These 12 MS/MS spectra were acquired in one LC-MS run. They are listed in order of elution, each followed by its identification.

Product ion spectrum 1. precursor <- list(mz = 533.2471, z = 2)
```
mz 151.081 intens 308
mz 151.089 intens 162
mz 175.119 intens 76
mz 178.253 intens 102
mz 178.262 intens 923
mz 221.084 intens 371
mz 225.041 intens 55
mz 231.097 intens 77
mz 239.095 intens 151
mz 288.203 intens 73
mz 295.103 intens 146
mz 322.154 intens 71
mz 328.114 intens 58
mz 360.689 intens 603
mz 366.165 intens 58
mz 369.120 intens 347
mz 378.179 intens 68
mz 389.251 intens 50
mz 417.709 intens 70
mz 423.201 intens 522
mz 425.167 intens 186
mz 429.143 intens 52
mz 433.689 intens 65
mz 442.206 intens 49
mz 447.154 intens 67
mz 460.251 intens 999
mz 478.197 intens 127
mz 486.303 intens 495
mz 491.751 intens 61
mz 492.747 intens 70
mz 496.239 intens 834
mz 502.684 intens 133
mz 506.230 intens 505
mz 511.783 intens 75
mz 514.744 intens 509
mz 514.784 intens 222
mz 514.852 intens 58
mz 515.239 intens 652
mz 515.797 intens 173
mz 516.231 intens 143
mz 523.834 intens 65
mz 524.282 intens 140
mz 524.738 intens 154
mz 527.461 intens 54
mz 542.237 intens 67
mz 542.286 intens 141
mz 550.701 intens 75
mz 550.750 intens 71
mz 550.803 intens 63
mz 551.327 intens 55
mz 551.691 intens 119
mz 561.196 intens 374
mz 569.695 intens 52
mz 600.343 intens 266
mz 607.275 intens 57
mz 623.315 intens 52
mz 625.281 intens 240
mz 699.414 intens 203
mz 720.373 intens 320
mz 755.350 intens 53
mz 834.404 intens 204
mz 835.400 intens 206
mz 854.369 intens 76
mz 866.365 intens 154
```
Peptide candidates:
* ETDPVTTM[Oxidation]R - 99%
Protein: Hydroxyacylglutathione hydrolase, mitochondrial (HAGH, Q16775)
Location: 286-294
Protein's organism: Homo sapiens
Matched peaks: 175.119 = y1; 231.097 = b2; 322.154 = y2; 328.114 = b3-H2O; 360.689 = y6^2; 423.201 = y3; 425.167 = b4-H2O; 460.251 = y4-CH4SO; 524.738 = prec-NH3^2; 623.315 = y5; 625.281 = b6-H2O; 720.373 = y6; 835.400 = y7

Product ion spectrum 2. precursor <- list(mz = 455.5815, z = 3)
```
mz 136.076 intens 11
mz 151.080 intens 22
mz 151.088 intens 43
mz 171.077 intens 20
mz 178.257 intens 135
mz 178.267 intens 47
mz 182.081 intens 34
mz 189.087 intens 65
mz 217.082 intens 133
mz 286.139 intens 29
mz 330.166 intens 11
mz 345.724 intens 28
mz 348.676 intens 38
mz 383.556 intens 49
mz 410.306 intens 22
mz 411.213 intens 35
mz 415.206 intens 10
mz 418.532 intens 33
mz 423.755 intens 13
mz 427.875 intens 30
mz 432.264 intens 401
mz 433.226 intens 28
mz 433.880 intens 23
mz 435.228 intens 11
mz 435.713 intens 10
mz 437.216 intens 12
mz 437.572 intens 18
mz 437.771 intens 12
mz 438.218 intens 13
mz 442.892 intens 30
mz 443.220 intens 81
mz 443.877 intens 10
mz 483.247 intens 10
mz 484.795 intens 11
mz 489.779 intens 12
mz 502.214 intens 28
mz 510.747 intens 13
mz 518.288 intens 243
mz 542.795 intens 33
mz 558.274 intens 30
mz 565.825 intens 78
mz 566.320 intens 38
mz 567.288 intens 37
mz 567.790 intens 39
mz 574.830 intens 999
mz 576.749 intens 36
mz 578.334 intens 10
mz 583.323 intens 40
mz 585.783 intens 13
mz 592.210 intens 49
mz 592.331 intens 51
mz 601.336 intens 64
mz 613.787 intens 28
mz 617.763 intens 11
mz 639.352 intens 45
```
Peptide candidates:
* SEIGDARRAKVY - 99%
Protein: Filamin-B (FLNB, O75369)
Location: 1997-2008
Protein's organism: Homo sapiens
Matched peaks: 136.076 = Imm-Y; 182.081 = y1; 189.087 = a2; 217.082 = b2; 286.139 = internal-IGD; 330.166 = b3; 383.556 = y10^3; 423.755 = y7-NH3^2; 432.264 = y7^2; 489.779 = y8^2; 502.214 = b5; 518.288 = y9^2; 542.795 = b10^2; 565.825 = y10-H2O^2; 566.320 = y10-NH3^2; 574.830 = y10^2; 583.323 = b11-H2O^2; 592.331 = b11^2; 639.352 = y11^2

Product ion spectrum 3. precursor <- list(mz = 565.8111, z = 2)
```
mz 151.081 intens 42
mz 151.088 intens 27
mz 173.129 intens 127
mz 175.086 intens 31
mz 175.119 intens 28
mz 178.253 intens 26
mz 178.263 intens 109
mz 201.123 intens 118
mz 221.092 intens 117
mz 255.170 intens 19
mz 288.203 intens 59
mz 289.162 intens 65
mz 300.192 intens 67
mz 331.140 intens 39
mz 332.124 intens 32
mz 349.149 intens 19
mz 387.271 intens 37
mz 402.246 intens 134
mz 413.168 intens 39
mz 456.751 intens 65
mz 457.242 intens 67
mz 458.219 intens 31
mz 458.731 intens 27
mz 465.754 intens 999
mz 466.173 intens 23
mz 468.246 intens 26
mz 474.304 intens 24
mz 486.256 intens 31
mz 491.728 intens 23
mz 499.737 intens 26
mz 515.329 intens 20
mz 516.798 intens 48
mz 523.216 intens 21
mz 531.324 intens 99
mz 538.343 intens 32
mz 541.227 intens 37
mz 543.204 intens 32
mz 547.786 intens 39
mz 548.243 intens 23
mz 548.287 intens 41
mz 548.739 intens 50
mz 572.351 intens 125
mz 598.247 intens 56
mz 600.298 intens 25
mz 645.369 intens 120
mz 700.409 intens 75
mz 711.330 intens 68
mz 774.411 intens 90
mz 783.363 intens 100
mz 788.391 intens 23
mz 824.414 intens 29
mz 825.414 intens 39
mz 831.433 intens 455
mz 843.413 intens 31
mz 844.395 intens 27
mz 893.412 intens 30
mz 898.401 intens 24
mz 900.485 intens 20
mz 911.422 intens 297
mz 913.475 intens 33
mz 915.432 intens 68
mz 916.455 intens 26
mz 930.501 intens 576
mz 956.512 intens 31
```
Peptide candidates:
* TVVGENGSVLR - 99%
Protein: Inner centromere protein (INCENP, Q9NQS7)
Location: 112-122
Protein's organism: Homo sapiens
Matched peaks: 173.129 = a2; 175.119 = y1; 201.123 = b2; 288.203 = y2; 300.192 = b3; 387.271 = y3; 456.751 = y9-H2O^2; 457.242 = y9-NH3^2; 465.754 = y9^2; 468.246 = b5-H2O; 474.304 = y4; 486.256 = b5; 531.324 = y5; 600.298 = b6; 645.369 = y6; 774.411 = y7; 825.414 = b9-H2O; 831.433 = y8; 843.413 = b9; 913.475 = y9-NH3; 930.501 = y9; 956.512 = b10

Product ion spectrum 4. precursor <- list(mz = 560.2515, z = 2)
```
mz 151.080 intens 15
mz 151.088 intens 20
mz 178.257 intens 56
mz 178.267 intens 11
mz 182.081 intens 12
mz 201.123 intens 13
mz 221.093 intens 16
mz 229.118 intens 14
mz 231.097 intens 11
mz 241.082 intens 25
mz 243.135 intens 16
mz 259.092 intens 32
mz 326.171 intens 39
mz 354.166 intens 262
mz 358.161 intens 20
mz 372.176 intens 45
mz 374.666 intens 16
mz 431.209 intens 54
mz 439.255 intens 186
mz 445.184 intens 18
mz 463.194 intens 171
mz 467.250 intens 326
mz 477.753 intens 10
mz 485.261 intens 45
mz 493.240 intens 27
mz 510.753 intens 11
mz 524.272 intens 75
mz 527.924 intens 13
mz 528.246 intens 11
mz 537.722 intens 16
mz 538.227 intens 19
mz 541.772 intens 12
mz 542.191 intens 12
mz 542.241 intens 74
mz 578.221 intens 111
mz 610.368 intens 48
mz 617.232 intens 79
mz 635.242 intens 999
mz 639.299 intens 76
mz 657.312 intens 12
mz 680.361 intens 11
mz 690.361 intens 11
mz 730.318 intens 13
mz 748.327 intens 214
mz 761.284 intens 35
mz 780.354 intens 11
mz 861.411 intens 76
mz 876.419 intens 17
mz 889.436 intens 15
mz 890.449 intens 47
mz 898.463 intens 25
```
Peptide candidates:
* EELLGDGHSY - 99%
Protein: Proteasome subunit beta type-4 (PSMB4, P28070)
Location: 119-128
Protein's organism: Homo sapiens
Matched peaks: 182.081 = y1; 231.097 = a2; 241.082 = b2-H2O; 243.135 = internal-EL; 259.092 = b2; 354.166 = b3-H2O; 372.176 = b3; 374.666 = y7^2; 431.209 = y8^2; 445.184 = y4-H2O; 463.194 = y4; 467.250 = b4-H2O; 485.261 = b4; 524.272 = b5-H2O; 578.221 = y5; 617.232 = y6-H2O; 635.242 = y6; 639.299 = b6-H2O; 657.312 = b6; 730.318 = y7-H2O; 748.327 = y7; 861.411 = y8

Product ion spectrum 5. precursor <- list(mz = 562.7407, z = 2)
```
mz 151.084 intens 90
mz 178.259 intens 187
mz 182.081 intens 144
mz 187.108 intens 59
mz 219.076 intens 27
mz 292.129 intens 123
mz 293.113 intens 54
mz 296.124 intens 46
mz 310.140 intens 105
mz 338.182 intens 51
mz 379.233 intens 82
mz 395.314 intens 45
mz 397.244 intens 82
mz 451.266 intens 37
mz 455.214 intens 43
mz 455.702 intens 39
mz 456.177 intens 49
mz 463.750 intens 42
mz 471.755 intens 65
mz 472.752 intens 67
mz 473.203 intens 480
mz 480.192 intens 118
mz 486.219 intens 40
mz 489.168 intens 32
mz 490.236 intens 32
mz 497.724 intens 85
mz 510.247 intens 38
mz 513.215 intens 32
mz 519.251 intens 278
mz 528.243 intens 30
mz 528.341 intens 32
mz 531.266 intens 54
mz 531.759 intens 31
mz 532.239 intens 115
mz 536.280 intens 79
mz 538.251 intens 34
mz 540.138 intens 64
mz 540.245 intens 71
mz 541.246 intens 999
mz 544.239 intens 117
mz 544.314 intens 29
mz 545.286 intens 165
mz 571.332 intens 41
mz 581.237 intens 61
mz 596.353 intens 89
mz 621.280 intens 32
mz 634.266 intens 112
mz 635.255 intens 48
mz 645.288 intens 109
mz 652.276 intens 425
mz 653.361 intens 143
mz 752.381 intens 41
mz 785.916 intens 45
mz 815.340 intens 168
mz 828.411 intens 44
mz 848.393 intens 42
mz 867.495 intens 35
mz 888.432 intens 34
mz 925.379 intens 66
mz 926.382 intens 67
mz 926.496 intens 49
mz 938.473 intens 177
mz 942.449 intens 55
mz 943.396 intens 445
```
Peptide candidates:
* YMGQTAYQY - 99%
Protein: Probable ATP-dependent RNA helicase DDX17 (DDX17, Q92841)
Location: 709-717
Protein's organism: Homo sapiens
Matched peaks: 182.081 = y1; 292.129 = y2-H2O; 293.113 = y2-NH3; 310.140 = y2; 456.177 = y3-NH3; 473.203 = y3; 480.192 = b4; 544.239 = y4; 581.237 = b5; 634.266 = b6-H2O; 635.255 = b6-NH3; 645.288 = y5; 652.276 = b6; 815.340 = b7; 925.379 = b8-H2O; 926.382 = b8-H2O iso1; 943.396 = b8

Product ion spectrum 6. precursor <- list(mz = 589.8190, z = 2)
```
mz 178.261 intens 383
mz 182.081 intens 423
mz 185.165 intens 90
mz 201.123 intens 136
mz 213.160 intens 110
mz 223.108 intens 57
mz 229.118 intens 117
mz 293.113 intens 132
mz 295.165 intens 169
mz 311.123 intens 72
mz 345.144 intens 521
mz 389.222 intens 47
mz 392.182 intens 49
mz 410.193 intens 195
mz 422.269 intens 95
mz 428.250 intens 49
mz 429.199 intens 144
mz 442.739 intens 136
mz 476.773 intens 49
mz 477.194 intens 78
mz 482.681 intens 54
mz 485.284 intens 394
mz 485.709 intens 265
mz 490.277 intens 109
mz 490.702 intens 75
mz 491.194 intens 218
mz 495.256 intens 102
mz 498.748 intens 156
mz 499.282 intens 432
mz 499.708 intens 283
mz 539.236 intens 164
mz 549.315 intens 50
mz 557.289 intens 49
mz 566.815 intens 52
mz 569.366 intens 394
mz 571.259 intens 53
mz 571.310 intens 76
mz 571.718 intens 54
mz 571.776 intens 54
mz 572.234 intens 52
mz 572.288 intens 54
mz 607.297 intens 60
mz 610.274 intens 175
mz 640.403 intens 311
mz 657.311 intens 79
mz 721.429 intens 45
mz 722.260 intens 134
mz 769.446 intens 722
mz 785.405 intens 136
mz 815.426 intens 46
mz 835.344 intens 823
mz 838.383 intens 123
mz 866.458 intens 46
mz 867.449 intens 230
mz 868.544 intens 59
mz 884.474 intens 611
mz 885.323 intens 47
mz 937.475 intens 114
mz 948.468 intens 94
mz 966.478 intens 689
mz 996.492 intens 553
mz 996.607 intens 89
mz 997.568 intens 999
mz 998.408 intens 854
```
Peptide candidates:
* IVKDLAEDLY - 99%
Protein: Alpha-parvin (PARVA, Q9NVD7)
Location: 115-124
Protein's organism: Homo sapiens
Matched peaks: 182.081 = y1; 185.165 = a2; 201.123 = internal-DL-CO; 213.160 = b2; 229.118 = internal-DL; 295.165 = y2; 392.182 = y3-H2O; 410.193 = y3; 428.250 = internal-KDLA; 429.199 = internal-DLAE; 442.739 = b8^2; 490.277 = b9-H2O^2; 499.282 = b9^2; 539.236 = y4; 569.366 = b5; 610.274 = y5; 640.403 = b6; 769.446 = b7; 838.383 = y7; 866.458 = b8-H2O; 867.449 = b8-NH3; 884.474 = b8; 948.468 = y8-H2O; 966.478 = y8

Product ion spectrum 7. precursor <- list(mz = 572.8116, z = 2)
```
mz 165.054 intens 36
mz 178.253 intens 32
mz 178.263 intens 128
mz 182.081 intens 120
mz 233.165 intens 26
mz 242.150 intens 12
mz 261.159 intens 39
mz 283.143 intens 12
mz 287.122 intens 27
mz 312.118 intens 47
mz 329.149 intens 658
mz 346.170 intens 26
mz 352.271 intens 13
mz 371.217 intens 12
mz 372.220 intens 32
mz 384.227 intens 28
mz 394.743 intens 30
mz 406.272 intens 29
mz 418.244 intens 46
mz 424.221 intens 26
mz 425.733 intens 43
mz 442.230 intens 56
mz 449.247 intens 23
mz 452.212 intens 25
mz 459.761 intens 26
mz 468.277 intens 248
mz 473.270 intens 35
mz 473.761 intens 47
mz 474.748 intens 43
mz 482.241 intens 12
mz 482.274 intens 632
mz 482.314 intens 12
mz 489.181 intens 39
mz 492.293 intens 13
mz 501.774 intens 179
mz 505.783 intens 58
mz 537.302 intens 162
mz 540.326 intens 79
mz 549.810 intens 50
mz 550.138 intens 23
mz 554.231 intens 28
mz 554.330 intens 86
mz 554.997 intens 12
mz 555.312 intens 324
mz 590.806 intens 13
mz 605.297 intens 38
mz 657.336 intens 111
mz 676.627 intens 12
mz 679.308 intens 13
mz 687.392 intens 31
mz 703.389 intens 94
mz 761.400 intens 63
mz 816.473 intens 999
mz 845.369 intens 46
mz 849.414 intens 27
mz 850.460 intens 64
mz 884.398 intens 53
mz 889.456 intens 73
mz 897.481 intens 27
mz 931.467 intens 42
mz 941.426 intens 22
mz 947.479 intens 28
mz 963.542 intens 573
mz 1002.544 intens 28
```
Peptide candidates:
* AALQRYLFY - 99%
Protein: E3 ubiquitin-protein ligase ARIH1 (ARIH1, Q9Y4X5)
Location: 409-417
Protein's organism: Homo sapiens
Matched peaks: 182.081 = y1; 233.165 = internal-LF-CO; 242.150 = internal-LQ; 261.159 = internal-LF; 329.149 = y2; 384.227 = b4; 424.221 = y3-H2O; 442.230 = y3; 473.270 = b8-H2O^2; 473.761 = b8-NH3^2; 482.274 = b8^2; 501.774 = y7^2; 540.326 = b5; 605.297 = y4; 703.389 = b6; 761.400 = y5; 816.473 = b7; 889.456 = y6; 963.542 = b8; 1002.544 = y7

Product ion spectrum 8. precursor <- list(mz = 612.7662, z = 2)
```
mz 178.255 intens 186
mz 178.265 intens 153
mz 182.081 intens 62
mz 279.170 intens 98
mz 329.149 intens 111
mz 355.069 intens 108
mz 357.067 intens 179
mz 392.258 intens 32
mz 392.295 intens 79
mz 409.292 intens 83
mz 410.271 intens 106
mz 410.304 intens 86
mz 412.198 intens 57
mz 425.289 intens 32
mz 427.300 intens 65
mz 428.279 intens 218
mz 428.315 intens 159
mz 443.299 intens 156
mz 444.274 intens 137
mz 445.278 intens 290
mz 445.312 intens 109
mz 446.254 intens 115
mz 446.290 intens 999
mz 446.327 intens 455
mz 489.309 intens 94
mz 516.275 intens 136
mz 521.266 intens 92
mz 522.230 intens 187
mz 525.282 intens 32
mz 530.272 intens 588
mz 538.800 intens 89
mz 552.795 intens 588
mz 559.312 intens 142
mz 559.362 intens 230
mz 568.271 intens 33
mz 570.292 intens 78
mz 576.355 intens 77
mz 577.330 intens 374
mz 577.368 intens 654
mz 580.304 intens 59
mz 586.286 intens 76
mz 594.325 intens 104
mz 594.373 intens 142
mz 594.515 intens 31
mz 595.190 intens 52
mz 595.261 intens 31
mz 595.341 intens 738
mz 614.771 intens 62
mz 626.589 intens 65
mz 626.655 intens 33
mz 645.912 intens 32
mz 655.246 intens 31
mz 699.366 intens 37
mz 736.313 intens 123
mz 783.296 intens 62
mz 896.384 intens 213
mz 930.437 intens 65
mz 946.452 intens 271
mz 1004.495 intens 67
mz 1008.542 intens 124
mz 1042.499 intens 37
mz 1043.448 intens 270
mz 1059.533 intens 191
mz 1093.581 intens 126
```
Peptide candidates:
* SYEM[Oxidation]QQLFY - 90%
Protein: Chondroitin sulfate synthase 1 (CHSY1, Q86X52)
Location: 270-278
Protein's organism: Homo sapiens
Matched peaks: 182.081 = y1; 329.149 = y2; 570.292 = y4; 783.296 = b6; 896.384 = b7; 1043.448 = b8

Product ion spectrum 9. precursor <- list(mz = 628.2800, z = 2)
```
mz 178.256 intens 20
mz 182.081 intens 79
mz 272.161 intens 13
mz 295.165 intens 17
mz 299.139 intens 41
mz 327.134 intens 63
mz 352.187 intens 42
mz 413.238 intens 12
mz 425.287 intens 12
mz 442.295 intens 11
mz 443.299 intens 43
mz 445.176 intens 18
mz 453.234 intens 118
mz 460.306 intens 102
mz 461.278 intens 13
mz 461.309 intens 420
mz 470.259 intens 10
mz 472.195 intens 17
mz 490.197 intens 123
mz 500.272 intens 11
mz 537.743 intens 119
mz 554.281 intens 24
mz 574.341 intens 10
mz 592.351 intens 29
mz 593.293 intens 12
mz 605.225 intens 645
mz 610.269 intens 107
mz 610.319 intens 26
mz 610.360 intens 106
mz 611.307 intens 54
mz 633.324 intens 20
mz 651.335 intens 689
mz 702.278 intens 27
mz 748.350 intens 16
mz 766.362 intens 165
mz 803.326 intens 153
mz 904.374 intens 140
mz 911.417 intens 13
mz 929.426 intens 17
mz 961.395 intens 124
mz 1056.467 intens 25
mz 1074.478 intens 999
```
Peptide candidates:
* YYYDPTTGLY - 99%
Protein: RNA-binding protein 5 (RBM5, P52756)
Location: 470-479
Protein's organism: Homo sapiens
Matched peaks: 182.081 = y1; 272.161 = internal-TGL; 295.165 = y2; 299.139 = a2; 327.134 = b2; 352.187 = y3; 453.234 = y4; 470.259 = internal-PTTGL; 490.197 = b3; 554.281 = y5; 605.225 = b4; 633.324 = y6-H2O; 651.335 = y6; 702.278 = b5; 748.350 = y7-H2O; 766.362 = y7; 803.326 = b6; 904.374 = b7; 911.417 = y8-H2O; 929.426 = y8; 961.395 = b8; 1056.467 = b9-H2O; 1074.478 = b9

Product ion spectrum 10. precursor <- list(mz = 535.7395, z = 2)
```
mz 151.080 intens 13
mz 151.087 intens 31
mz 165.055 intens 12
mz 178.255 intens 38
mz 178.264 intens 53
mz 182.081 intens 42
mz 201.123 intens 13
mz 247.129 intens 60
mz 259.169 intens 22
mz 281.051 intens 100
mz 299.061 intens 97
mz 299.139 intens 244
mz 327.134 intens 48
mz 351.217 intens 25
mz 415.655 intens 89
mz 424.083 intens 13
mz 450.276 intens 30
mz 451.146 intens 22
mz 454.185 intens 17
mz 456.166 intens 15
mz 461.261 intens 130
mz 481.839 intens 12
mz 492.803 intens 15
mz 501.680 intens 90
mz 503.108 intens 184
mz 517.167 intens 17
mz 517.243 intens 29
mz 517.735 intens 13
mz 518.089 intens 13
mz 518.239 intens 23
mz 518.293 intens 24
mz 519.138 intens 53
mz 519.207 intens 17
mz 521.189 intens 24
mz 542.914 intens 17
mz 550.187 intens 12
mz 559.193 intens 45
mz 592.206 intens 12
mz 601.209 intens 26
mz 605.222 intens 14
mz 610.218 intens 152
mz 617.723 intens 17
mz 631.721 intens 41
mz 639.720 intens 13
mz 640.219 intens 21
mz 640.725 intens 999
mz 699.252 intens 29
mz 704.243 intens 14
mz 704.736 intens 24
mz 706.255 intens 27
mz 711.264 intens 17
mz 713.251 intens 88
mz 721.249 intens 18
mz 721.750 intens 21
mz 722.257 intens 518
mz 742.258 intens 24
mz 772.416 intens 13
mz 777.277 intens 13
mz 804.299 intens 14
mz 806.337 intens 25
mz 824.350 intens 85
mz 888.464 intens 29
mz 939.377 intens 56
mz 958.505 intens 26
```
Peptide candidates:
* EEM[Oxidation]GFTIDI - 90%
Protein: Paraspeckle component 1 (PSPC1, Q8WXF1)
Location: 59-67
Protein's organism: Homo sapiens
Matched peaks: 247.129 = y2; 461.261 = y4; 592.206 = b5-H2O; 610.218 = b5; 711.264 = b6; 806.337 = b7-H2O; 824.350 = b7; 939.377 = b8

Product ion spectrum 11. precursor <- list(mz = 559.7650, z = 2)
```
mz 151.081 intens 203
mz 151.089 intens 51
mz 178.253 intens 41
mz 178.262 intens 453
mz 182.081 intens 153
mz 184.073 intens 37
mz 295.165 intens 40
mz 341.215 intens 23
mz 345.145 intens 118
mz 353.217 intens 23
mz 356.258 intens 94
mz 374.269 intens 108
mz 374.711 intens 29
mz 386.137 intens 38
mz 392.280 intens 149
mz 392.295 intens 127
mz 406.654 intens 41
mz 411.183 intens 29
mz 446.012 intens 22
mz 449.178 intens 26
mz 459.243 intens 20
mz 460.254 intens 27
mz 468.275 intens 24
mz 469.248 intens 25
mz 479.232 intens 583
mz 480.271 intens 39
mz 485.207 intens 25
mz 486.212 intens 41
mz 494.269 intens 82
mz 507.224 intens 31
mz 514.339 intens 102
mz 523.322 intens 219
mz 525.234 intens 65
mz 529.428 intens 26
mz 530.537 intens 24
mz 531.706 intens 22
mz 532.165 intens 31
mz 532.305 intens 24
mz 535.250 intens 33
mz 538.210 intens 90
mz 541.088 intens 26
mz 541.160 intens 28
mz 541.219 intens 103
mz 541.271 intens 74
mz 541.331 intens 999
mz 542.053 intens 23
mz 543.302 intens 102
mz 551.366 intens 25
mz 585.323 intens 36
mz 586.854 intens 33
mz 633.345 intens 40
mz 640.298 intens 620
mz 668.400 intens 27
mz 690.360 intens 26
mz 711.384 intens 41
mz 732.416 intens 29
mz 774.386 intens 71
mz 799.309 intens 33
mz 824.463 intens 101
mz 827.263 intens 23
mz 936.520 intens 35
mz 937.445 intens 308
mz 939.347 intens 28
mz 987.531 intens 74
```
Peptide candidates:
* ALFM[Oxidation]PPTYY - 90%
Protein: Annexin A7 (ANXA7, P20073)
Location: 253-261
Protein's organism: Homo sapiens
Matched peaks: 182.081 = y1; 345.145 = y2; 479.232 = b4; 525.234 = y4-H2O; 640.298 = y5; 774.386 = b7; 937.445 = b8

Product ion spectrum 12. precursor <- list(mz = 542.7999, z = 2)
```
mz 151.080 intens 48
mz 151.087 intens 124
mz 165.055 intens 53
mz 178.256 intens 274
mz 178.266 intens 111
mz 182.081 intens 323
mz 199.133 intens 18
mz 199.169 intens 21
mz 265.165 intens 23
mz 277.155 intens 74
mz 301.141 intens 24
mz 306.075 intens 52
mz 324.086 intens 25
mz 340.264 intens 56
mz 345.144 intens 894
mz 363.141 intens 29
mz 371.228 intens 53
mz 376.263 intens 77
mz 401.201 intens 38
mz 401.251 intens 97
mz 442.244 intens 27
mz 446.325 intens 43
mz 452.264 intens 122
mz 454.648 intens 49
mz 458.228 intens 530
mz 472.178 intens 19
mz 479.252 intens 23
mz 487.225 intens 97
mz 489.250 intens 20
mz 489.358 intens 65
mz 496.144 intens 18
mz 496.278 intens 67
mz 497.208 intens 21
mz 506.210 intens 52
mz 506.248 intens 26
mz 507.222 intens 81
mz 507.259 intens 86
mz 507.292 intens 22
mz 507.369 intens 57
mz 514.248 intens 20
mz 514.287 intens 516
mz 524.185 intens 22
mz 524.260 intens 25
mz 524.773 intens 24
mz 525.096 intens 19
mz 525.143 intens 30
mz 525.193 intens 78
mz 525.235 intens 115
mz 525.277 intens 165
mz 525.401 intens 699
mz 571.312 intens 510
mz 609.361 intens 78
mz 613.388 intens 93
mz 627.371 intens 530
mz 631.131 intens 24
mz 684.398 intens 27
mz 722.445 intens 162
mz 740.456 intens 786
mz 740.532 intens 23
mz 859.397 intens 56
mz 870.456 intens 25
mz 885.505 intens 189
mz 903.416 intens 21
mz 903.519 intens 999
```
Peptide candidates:
* TLADILLYY - 99%
Protein: Eukaryotic translation elongation factor 1 epsilon-1 (EEF1E1, O43324)
Location: 114-122
Protein's organism: Homo sapiens
Matched peaks: 182.081 = y1; 277.155 = internal-LY; 345.144 = y2; 401.201 = b4; 458.228 = y3; 496.278 = b5-H2O; 514.287 = b5; 571.312 = y4; 609.361 = b6-H2O; 627.371 = b6; 684.398 = y5; 722.445 = b7-H2O; 740.456 = b7; 870.456 = y7; 885.505 = b8-H2O; 903.519 = b8

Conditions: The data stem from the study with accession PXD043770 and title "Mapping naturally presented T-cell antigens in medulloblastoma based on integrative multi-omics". The sample comes from Homo sapiens. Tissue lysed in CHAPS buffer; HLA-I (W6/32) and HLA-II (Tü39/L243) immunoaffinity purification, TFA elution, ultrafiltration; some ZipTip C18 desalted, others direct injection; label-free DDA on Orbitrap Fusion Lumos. Sample details: material: brain tumor tissue; clinical group: medulloblastoma; extract: HLA class I immunoprecipitation (W6/32). Measurement was carried out with no protease digestion. The instrument in this experiment was Orbitrap Fusion Lumos; ions were fragmented by CID.